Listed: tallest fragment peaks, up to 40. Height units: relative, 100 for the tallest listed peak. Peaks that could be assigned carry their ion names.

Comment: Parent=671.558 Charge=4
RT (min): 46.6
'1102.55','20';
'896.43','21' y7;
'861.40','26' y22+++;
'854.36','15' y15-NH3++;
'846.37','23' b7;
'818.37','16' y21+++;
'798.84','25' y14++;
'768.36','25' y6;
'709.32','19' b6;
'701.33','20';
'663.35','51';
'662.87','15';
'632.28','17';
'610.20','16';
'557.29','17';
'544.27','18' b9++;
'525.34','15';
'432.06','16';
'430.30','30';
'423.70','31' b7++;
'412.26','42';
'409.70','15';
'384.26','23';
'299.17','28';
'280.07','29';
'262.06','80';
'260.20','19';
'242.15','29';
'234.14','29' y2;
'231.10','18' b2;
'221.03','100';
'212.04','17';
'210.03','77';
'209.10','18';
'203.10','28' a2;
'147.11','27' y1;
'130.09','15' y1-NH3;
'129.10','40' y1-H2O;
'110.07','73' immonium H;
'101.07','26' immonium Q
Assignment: TENHVQHLQSAC(cam)ASSHQFQQMSK (high, 90%)
Formula: C110H171N37O38S2; Calculated mass: 2682.2027 Da; Explained intensity: 41%; Backbone bonds with an ion: 9 of 22; Measured neutral mass: 2682.203 Da

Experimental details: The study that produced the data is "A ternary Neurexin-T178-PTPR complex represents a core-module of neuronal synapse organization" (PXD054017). The study covers Mus musculus and Rattus norvegicus. The sample: material: brain membrane fraction; treatment: none (input membranes); method: Q Exactive HF-X, HCD top25. Proteins were digested with trypsin. Ions fragmented via HCD.